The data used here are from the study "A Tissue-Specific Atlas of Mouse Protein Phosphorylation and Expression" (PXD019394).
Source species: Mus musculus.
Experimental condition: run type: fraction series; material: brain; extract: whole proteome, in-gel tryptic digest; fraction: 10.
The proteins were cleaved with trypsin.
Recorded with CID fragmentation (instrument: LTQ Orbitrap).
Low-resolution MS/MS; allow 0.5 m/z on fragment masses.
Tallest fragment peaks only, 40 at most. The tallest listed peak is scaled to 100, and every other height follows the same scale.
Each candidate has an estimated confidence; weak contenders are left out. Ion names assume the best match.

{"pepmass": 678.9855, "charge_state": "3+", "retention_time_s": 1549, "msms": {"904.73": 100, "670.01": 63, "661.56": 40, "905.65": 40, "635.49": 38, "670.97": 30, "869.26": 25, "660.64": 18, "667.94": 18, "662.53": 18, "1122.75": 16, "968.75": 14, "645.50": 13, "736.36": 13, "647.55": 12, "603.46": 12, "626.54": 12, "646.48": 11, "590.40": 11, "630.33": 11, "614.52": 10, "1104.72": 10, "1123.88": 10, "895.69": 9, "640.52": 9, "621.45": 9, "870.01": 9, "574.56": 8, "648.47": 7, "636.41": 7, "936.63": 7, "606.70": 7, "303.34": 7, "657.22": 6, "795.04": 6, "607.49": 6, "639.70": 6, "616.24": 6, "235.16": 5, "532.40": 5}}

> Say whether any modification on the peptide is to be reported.
No reportable modification.

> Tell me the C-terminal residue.
R = arginine.

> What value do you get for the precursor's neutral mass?
Neutral mass: 2033.935 Da; formula: (m/z − 1.00728) × 3.

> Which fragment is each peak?
904.73 y15(2+), 661.56 y5, 869.26 y14(2+), 662.53 y5 iso1, 968.75 y16(2+), 736.36 b13-H2O(2+), 603.46 y15(3+), 630.33 b11(2+) or y10-H2O(2+), 621.45 b11-H2O(2+), 303.34 y2, 639.70 y10(2+)

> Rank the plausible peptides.
  VQAMQISEKEDDDNEKR - secure, 99%

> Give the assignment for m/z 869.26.
The annotation at m/z 869.26 is y14(2+), which stands for the last 14 residues (MQISEKEDDDNEKR), charge 2+.

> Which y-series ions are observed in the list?
y2, y5, y10, y14, y15 and y16.

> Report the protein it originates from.
Protein CDV3 (Cdv3, Q4VAA2), residues 125 to 141.